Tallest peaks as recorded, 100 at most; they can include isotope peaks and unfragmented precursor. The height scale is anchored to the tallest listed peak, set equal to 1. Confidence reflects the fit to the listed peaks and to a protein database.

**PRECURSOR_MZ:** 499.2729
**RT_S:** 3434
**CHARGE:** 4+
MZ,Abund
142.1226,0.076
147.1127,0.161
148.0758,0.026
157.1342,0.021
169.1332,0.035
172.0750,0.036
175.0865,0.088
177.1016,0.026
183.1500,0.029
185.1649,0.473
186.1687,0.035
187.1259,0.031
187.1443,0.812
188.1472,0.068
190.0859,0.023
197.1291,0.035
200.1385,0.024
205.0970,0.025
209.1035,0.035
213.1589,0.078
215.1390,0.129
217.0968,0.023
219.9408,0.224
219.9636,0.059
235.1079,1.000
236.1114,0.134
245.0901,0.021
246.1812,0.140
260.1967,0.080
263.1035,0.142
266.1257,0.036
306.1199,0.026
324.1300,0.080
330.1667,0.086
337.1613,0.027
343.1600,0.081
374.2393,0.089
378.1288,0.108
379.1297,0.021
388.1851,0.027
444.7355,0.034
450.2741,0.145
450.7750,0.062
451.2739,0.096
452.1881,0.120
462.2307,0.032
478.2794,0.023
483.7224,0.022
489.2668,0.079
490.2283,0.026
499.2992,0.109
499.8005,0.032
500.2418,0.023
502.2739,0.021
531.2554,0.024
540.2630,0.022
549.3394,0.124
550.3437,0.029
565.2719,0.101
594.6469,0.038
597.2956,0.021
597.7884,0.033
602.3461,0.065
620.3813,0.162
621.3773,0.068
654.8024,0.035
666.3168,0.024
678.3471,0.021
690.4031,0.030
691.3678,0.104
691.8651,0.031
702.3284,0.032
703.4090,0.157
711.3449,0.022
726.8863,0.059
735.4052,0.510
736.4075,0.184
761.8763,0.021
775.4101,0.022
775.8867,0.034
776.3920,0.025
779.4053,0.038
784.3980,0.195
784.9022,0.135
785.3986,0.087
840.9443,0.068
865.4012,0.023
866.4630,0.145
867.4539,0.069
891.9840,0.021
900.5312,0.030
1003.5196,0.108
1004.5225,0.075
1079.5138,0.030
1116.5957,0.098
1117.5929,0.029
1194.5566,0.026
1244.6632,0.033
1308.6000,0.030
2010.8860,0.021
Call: VITLDAHQLHYTIDNLK, 99%
Monoisotopic mass: 1993.0633 Da; Precursor mass error: -0.4 ppm; Explained intensity: 33%; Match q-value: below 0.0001; Measured neutral mass: 1993.062 Da
Identified fragments: 147.1127 y1, 260.1967 y2, 374.2393 y3, 489.2668 y4, 602.3461 y5, 703.4090 y6, 866.4630 y7, 1003.5196 y8, 502.2739 y8 2+, 1116.5957 y9, 1244.6632 y10, 691.3678 y11 2+, 726.8863 y12 2+, 784.3980 y13 2+, 840.9443 y14 2+, 594.6469 y15 3+, 213.1589 b2, 775.8867 y13-NH3 2+, 185.1649 a2, 324.1300 DAH internal, 330.1667 TLD internal, 337.1613 AHQ internal, 343.1600 IDN internal, 452.1881 DAHQ internal, 186.1687 a2 isotope, 691.8651 y11 2+ isotope, 776.3920 y13-NH3 2+ isotope, 784.9022 y13 2+ isotope, 785.3986 y13 2+ 2nd isotope, 1004.5225 y8 isotope, 1117.5929 y9 isotope
Further peaks fit a co-eluting peptide: DFDAVGFVK/2 at m/z 499.25, with 246.1812 y2, 263.1035 b2, 378.1288 b3, 450.2741 y4, 549.3394 y5, 620.3813 y6, 735.4052 y7

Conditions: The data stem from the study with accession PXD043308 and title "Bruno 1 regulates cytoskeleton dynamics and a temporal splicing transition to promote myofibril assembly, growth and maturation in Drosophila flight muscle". The sample analysed here came from Drosophila melanogaster. Proteolytic enzyme: trypsin. Acquired on Q Exactive HF with HCD.